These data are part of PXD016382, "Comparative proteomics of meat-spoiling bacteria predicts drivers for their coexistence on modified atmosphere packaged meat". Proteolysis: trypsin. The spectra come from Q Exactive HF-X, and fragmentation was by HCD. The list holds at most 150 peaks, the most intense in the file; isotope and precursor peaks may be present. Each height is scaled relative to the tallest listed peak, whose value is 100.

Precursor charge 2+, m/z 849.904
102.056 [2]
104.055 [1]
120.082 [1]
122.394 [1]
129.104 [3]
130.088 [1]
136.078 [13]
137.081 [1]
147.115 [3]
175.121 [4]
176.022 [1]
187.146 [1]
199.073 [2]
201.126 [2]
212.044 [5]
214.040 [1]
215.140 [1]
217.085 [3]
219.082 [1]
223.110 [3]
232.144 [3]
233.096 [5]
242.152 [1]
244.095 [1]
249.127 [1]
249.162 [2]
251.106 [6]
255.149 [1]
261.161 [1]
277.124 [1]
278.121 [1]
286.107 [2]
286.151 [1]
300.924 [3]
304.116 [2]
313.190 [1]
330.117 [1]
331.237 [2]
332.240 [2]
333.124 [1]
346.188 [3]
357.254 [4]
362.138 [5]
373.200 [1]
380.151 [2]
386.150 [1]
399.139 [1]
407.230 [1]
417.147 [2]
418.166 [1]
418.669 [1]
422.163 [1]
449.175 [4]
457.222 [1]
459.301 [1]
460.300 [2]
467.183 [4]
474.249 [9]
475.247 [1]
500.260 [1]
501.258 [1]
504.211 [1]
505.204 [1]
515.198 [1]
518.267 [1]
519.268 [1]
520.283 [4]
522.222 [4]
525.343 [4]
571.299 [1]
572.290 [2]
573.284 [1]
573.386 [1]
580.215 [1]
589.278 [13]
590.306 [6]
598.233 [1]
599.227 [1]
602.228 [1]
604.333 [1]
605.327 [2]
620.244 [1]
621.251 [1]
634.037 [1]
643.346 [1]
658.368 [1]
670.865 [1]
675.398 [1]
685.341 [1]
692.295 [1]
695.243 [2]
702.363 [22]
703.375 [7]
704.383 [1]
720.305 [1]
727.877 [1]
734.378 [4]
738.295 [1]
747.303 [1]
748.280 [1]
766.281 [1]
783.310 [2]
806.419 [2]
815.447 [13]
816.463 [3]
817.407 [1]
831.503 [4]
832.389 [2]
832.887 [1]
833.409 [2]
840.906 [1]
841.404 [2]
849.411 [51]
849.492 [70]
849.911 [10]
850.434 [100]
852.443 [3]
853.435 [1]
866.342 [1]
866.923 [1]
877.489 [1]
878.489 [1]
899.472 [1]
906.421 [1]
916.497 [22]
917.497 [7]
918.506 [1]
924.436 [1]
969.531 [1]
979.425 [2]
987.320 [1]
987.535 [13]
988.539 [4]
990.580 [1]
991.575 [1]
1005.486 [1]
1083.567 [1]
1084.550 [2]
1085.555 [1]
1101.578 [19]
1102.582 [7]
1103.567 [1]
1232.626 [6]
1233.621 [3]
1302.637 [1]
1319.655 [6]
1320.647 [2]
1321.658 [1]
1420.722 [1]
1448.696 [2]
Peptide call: YSESMNATILDQNGR
Match probability: 0.99
Mods: none; Intensity explained: 39%; Protein: Proline--tRNA ligase (proS, A0AAW9JR97); Measured neutral mass: 1697.793 Da
Peak identities: 102.056 imm(E), 104.055 imm(M), 136.078 imm(Y), 137.081 imm(Y) 13C, 175.121 y1, 187.146 internal-TI-CO, 199.073 internal-SE-H2O, 215.140 internal-TI, 217.085 internal-SE, 219.082 internal-SM, 223.110 a2, 232.144 y2, 233.096 b2-H2O, 244.095 internal-DQ, 251.106 b2, 286.107 internal-SES-H2O, 304.116 internal-SES, 333.124 internal-SMN, 346.188 y3, 362.138 b3-H2O, 380.151 b3, 449.175 b4-H2O, 457.222 y4-NH3, 467.183 b4, 474.249 y4, 580.215 b5-H2O, 589.278 y5, 685.341 y6-NH3, 695.243 b6-NH3, 702.363 y6, 766.281 b7-NH3, 783.310 b7, 815.447 y7, 866.342 b8-H2O, 899.472 y8-NH3, 916.497 y8, 917.497 y8 13C, 918.506 y8 13C2, 969.531 y9-H2O, 979.425 b9-H2O, 987.535 y9, 988.539 y9 13C, 1083.567 y10-H2O, 1084.550 y10-NH3, 1085.555 y10-NH3 13C, 1101.578 y10, 1102.582 y10 13C, 1232.626 y11, 1233.621 y11 13C, 1302.637 y12-NH3, 1319.655 y12, 1320.647 y12 13C, 1321.658 y12 13C2, 1448.696 y13